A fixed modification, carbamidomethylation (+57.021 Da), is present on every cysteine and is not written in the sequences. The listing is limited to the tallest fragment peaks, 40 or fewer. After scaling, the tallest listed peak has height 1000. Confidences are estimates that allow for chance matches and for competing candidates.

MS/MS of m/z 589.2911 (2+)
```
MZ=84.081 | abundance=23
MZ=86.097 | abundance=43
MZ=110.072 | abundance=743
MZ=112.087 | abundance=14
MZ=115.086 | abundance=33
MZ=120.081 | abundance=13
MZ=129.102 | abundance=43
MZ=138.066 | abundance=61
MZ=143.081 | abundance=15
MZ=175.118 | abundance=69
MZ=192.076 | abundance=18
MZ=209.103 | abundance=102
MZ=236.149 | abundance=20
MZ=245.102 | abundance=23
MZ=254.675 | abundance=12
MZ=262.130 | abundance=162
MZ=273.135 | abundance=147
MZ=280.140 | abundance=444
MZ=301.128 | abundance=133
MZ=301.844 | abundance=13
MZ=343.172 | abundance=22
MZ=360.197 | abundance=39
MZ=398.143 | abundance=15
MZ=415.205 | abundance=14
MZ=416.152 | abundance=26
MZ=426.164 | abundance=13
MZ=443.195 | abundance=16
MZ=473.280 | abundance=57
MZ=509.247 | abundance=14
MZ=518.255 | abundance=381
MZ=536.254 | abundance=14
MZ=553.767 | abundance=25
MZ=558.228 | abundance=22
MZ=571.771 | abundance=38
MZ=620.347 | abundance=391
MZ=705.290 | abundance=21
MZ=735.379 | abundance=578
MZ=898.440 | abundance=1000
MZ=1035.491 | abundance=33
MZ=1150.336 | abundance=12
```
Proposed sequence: AAHYDFLNAR
Match confidence: 0.99
PTMs: none
Precursor error: +0.0 ppm
Bonds covered: 8 of 9
Organism: Sordaria macrospora
Residues whose order the peaks leave open: N8-A9
Fragment ions: 86.097 = imm(L/I); 110.072 = imm(H); 112.087 = imm(R-17); 115.086 = a2; 120.081 = imm(F); 143.081 = b2; 175.118 = y1; 209.103 = internal AH; 262.130 = b3-18; 273.135 = internal HY-28; 280.140 = b3; 301.128 = internal HY; 343.172 = y3-17; 360.197 = y3; 415.205 = a4; 416.152 = internal HYD; 426.164 = internal YDF; 443.195 = b4; 473.280 = y4; 509.247 = y8-18^2+; 518.255 = y8^2+; 553.767 = y9^2+; 558.228 = b5; 620.347 = y5; 705.290 = b6; 735.379 = y6; 898.440 = y7; 1035.491 = y8

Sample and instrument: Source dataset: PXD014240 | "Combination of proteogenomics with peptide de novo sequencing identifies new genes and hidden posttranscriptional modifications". This sample is of Sordaria macrospora origin. Conditions of this sample: strain: R19027 (wild type); genotype: wild type; genome: PRJNA391581; material: mycelium; time: 7 days; medium: BMM liquid medium; method: trypsin digestion, pH 8. enzyme=trypsin.